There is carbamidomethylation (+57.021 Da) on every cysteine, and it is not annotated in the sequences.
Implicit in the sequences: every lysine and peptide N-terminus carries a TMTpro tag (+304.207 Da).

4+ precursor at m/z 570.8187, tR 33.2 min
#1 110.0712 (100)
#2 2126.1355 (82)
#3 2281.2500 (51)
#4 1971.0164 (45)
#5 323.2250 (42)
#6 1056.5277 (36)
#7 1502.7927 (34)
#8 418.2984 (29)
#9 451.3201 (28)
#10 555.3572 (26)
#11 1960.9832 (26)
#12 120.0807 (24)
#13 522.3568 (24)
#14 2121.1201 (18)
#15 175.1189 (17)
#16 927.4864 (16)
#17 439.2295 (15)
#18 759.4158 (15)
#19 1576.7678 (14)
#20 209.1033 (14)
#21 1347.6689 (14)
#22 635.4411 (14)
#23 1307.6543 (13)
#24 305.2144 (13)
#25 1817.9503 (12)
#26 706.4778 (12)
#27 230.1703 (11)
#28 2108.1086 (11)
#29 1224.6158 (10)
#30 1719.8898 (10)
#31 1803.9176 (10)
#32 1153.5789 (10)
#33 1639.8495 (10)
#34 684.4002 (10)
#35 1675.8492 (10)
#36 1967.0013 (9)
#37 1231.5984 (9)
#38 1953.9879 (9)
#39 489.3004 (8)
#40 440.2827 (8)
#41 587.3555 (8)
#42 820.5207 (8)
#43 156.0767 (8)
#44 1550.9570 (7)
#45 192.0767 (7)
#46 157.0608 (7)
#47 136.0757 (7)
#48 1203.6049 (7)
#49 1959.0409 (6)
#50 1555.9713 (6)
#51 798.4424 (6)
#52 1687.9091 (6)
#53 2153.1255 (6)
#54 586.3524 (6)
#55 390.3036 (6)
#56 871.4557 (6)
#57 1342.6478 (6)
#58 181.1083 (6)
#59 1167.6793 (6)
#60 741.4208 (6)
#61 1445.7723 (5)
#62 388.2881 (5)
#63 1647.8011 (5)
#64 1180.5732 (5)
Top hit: RLDERPIHAEPQYPVR
Chance of being right: 60%
Could also be: none in contention
Assignments: {"imm. H": 110.0712, "y1": 175.1189, "y6": 759.4158, "tag ion": 305.2144, "imm. Y": 136.0757, "b7-NH3": 1167.6793, "y12-NH3": 1445.7723}

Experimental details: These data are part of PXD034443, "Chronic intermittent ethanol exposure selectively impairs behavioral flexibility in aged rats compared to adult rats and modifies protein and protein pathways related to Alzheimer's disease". The sample comes from Rattus norvegicus. Enzyme used for proteolysis: trypsin. Instrument: Q Exactive HF.